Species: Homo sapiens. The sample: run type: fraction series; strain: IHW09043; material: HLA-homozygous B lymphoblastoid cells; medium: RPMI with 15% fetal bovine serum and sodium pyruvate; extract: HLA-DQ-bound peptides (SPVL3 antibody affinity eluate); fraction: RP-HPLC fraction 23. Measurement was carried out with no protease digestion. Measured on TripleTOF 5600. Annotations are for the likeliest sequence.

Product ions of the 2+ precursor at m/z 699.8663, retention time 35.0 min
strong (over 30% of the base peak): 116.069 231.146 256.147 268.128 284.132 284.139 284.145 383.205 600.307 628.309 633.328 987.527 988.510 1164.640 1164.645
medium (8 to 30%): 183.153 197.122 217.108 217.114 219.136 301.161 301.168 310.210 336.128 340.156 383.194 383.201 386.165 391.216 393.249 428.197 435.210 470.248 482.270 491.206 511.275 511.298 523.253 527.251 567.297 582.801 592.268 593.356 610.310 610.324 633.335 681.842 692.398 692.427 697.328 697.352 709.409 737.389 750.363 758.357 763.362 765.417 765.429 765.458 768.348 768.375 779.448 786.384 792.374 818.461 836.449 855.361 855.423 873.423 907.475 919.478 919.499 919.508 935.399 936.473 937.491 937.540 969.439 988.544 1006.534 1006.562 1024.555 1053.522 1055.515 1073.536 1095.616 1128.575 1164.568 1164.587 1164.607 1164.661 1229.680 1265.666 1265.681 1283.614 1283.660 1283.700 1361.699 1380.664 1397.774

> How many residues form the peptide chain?
Length: 14 residues.

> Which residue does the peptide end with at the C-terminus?
P, proline.

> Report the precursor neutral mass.
The m/z less the proton mass (1.00728), all multiplied by 2, is 1397.718 Da.

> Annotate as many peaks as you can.
- 116.069: y1
- 217.114: y2
- 197.122: b2
- 310.210: b3
- 593.356: b5
- 692.427: b6
- 779.448: b7
- 836.449: b8
- 937.491: b9
- 1024.555: b10
- 1095.616: b11
- 1283.660: b13
- 818.461: b8-H2O
- 919.508: b9-H2O
- 1006.534: b10-H2O
- 1164.607: b12-H2O
- 1265.666: b13-H2O

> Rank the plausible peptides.
1. VPIPWVSGTSASTP, secure, 99%

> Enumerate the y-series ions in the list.
y1 and y2.

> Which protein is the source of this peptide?
Tripeptidyl-peptidase 1 (TPP1, O14773), residues 466 to 479.

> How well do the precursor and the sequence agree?
Theoretical m/z = 699.8668, thus error = -0.7 ppm.